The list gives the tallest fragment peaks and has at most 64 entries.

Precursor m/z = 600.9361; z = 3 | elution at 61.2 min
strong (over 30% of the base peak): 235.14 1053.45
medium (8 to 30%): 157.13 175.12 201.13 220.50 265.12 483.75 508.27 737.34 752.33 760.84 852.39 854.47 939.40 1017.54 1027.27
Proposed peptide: YVENNKNSDNDWFR (confidence 0.90)
Elemental formula: C78H109N23O27
Error: +0.1 ppm
Backbone bonds with an ion: 5 of 13
From protein: Ubiquitin-fold modifier-conjugating enzyme 1 (Ufc1, Q9CR09)
Position in protein: 42-55
Protein's organism: Mus musculus
Observed mass: 1799.786 Da
Residues whose order the peaks leave open: Y1-K6, S8-D9, N10-D11, W12-F13
Assigned peaks: 175.12 [y1] | 235.14 [a2] | 508.27 [y3] | 737.34 [y5] | 760.84 [y12-H2O 2+] | 939.40 [y7] | 1053.45 [y8]

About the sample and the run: The sample was prepared from Mus musculus. Protein digestion was performed with trypsin. Which instrument and fragmentation? Orbitrap Exploris 480 and HCD.